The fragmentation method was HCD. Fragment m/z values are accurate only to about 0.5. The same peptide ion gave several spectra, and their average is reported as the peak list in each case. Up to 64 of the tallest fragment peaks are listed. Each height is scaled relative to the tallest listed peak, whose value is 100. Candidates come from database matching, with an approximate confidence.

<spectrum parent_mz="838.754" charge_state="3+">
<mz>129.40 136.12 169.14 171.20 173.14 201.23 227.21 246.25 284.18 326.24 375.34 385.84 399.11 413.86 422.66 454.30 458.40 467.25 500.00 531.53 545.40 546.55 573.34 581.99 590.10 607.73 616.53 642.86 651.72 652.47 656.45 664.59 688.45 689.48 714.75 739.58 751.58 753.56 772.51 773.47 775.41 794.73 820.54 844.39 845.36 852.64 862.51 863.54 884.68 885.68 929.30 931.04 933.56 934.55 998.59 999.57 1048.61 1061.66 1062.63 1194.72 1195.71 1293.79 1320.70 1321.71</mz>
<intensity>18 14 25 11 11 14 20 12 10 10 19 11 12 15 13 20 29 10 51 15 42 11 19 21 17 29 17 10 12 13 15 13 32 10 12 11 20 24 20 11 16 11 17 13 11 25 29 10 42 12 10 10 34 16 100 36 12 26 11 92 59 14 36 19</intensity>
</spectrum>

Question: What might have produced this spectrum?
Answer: RFAPTDSSAQTSAPVPEVQPSDVK (99%)

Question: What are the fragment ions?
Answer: y9 998.59; y11 1194.72; y11 isotope 1195.71; y9++ 500.00; y5 545.40; y9 isotope 999.57; b13 1320.70; b9 933.56; b6 688.45; b8 862.51; b10 or y21-H2O++ 1061.66; b11++ 581.99; b4-H2O 454.30; y7 772.51; b3 375.34; b13 isotope 1321.71; b5 573.34; b12-H2O++ 616.53; b7 775.41; b9 isotope 934.55; b10++ 531.53; y6-NH3 656.45; b8-H2O 844.39; y2 246.25; y7 isotope 773.47; y5 isotope 546.55; b6 isotope 689.48; b9++ 467.25; b8 isotope 863.54